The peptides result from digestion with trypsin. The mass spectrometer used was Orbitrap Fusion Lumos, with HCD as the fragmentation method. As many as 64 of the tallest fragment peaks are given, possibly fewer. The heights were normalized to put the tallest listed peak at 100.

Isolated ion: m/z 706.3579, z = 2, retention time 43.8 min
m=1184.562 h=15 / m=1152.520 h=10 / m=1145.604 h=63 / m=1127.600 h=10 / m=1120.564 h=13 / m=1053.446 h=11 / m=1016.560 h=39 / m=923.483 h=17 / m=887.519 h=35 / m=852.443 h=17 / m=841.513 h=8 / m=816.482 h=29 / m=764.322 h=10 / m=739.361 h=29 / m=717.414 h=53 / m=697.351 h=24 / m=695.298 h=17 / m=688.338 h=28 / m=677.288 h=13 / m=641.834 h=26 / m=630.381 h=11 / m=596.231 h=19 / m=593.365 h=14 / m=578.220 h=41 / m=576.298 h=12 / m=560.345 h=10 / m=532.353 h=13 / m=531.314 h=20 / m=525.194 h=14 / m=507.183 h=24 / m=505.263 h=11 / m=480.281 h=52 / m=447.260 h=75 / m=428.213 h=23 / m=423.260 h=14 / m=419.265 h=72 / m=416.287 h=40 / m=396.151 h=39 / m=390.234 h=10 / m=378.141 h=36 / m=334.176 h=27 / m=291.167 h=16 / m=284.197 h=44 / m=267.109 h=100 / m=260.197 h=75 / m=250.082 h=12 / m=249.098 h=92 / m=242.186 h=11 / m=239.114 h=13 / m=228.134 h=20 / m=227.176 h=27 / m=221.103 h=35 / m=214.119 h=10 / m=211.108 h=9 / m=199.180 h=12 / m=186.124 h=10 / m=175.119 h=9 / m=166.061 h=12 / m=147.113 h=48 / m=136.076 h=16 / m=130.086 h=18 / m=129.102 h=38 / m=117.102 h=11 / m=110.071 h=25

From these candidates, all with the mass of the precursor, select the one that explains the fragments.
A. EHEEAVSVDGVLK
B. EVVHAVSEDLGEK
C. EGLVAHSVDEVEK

A.

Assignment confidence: 0.99
Interpreted peaks:
110.071: imm(H)
129.102: y(1)-H2O
130.086: y(1)-NH3
147.113: y(1)
239.114: a(2)
242.186: y(2)-H2O
249.098: b(2)-H2O
260.197: y(2)
267.109: b(2)
378.141: b(3)-H2O
396.151: b(3)
416.287: y(4)
507.183: b(4)-H2O
525.194: b(4)
531.314: y(5)
578.220: b(5)-H2O
596.231: b(5)
630.381: y(6)
641.834: y(12)(2+)
677.288: b(6)-H2O
695.298: b(6)
697.351: precursor-H2O(2+)
717.414: y(7)
764.322: b(7)-H2O
816.482: y(8)
887.519: y(9)
1016.560: y(10)
1053.446: b(10)
1127.600: y(11)-H2O
1145.604: y(11)
1152.520: b(11)
Probably co-isolated: VQNM(ox)ALYADVSGK [z=2] - b(2) 228.134, y(3) 291.167, y(4) 390.234, y(5) 505.263, y(6) 576.298, y(7) 739.361, y(8) 852.443, y(9) 923.483, y(11) 1184.562